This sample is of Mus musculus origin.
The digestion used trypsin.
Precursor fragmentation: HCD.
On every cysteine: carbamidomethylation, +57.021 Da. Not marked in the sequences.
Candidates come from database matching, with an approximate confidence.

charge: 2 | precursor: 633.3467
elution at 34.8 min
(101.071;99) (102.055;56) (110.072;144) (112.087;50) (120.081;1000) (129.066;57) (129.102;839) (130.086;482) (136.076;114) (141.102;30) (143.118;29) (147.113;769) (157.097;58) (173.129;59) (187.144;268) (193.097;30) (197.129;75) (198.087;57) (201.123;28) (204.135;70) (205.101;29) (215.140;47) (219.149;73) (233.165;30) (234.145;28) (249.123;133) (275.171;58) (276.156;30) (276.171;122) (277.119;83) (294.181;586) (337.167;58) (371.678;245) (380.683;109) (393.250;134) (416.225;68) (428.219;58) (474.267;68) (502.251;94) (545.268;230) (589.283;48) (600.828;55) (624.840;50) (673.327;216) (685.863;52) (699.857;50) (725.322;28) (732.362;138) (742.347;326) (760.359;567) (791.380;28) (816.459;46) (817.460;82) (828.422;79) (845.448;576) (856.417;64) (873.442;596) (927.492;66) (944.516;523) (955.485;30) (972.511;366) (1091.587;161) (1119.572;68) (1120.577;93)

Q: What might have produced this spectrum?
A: RASTEQSIVFK [near certain]

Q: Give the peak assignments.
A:
* 120.081 = imm. F
* 129.102 = y1-H2O
* 147.113 = y1
* 873.442 = b8
* 294.181 = y2
* 845.448 = a8
* 760.359 = b7
* 944.516 = a9
* 130.086 = y1-NH3
* 972.511 = b9
* 742.347 = b7-H2O
* 371.678 = b7-H2O++
* 545.268 = b5
* 673.327 = b6
* 1091.587 = a10
* 732.362 = a7
* 393.250 = y3
* 276.171 = y2-H2O
* 380.683 = b7++
* 101.071 = imm. Q
* 1120.577 = b10 M+1
* 1119.572 = b10
* 416.225 = b4
* 856.417 = b8-NH3
* 173.129 = internal SI-CO
* 337.167 = b6++
* 428.219 = b8-H2O++
* 102.055 = imm. E
* 112.087 = imm. R-NH3
* 955.485 = b9-NH3
* 201.123 = internal SI

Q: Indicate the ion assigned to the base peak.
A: The peak at m/z 120.081 belongs to imm. F, i.e. the immonium ion of phenylalanine.